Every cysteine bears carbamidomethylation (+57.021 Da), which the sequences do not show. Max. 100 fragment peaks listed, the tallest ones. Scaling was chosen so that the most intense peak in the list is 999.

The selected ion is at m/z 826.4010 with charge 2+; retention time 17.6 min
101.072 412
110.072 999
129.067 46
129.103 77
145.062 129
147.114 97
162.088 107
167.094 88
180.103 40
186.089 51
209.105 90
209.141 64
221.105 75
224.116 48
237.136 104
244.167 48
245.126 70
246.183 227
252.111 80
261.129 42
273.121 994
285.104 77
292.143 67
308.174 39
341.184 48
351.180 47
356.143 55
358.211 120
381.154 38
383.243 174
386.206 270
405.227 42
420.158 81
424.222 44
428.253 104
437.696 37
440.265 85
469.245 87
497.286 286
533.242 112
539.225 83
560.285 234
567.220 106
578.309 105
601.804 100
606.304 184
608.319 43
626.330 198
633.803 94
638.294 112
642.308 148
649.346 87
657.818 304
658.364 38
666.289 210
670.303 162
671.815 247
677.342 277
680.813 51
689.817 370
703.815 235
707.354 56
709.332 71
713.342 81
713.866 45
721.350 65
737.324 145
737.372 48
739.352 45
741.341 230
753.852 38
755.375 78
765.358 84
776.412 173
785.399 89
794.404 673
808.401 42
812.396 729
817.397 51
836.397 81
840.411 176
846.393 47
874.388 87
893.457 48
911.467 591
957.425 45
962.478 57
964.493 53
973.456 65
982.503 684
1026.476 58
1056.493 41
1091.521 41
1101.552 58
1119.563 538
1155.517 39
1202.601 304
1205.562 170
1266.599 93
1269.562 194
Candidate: SGQIM(+15.99)HAVGEEGGHVK
Confidence: secure
Competing matches: none close
PTMs: oxidation on M5 | Formula: C68H110N22O24S | Precursor error: +5.5 ppm | Explained intensity: 76% | Bonds covered: 14 of 15 | Protein match: Titin (TTN, Q8WZ42) | Measured neutral mass: 1650.787 Da
Fragment matches:
* 147.114 = y1
* 246.183 = y2
* 383.243 = y3
* 440.265 = y4
* 497.286 = y5
* 626.330 = y6
* 755.375 = y7
* 812.396 = y8
* 911.467 = y9
* 982.503 = y10
* 1119.563 = y11
* 560.285 = y11++
* 1266.599 = y12
* 633.803 = y12++
* 145.062 = b2
* 273.121 = b3
* 386.206 = b4
* 533.242 = b5
* 670.303 = b6
* 741.341 = b7
* 840.411 = b8
* 1026.476 = b10
* 1155.517 = b11
* 1269.562 = b13
* 703.815 = b14++
* 129.103 = y1-H2O
* 608.319 = y6-H2O
* 893.457 = y9-H2O
* 964.493 = y10-H2O
* 1101.552 = y11-H2O
* 1202.601 = y12-CH4SO
* 601.804 = y12-CH4SO++
* 469.245 = b5-CH4SO
* 606.304 = b6-CH4SO
* 677.342 = b7-CH4SO
* 776.412 = b8-CH4SO
* 962.478 = b10-CH4SO
* 1091.521 = b11-CH4SO
* 1205.562 = b13-CH4SO
* 245.126 = a3
* 358.211 = a4
* 642.308 = a6
* 713.342 = a7
* 794.404 = prec-CH4SO++
* 817.397 = prec-H2O++
* 186.089 = GQ internal
* 209.105 = HA internal
* 209.141 = HV-CO internal
* 237.136 = HV internal
* 252.111 = GGH internal
* 261.129 = IM(+15.99) internal
* 285.104 = M(+15.99)H internal
* 308.174 = HAV internal
* 351.180 = GGHV internal
* 356.143 = M(+15.99)HA internal
* 381.154 = EGGH internal
* 101.072 = imm(Q)
* 110.072 = imm(H)

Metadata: organism=Homo sapiens. Sample conditions: clinical group: histologically normal; time: adult; material: heart; extract: basic reversed-phase peptide fractionation; method: basic reversed-phase fractionation, LTQ Orbitrap Velos; fraction: 26. The technique used to fragment the peptides was HCD.